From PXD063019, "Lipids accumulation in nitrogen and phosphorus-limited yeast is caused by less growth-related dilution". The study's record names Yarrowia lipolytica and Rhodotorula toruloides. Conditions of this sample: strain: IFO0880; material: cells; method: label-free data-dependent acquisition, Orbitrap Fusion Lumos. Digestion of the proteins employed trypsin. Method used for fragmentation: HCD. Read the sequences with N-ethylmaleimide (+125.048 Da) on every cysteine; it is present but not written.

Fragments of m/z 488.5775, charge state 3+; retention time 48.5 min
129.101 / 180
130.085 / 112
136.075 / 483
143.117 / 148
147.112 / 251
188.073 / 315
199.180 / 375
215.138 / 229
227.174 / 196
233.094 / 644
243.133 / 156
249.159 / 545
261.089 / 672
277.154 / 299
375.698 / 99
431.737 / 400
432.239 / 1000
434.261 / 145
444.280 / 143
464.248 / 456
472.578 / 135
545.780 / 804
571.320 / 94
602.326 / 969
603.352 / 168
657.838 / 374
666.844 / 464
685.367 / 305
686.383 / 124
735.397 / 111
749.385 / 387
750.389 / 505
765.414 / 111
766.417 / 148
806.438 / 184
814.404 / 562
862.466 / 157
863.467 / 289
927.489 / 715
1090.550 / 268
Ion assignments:
m/z 147.112: y1+
m/z 434.261: y4+
m/z 571.320: y5+
m/z 685.367: y6+
m/z 814.404: y7+
m/z 927.489: y8+
m/z 464.248: y8++
m/z 1090.550: y9+
m/z 545.780: y9++
m/z 602.326: y10++
m/z 666.844: y11++
m/z 261.089: b2+
m/z 129.101: y1-H2O+
m/z 130.085: y1-NH3+
m/z 657.838: y11-H2O++
m/z 233.094: a2+
m/z 215.138: int(EL-CO)
m/z 243.133: int(EL)
m/z 249.159: int(LY-CO)
m/z 277.154: int(LY)
m/z 136.075: Imm-Y
Candidates, best first:
#1 MELYLENHSSLK (confidence 99%)
Calculated monoisotopic mass: 1462.7126 Da | Precursor mass error: -1.3 ppm | Intensity explained: 64% | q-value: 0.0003 | Taxon: Rhodotorula toruloides | Residues the ladder does not order: S9-L11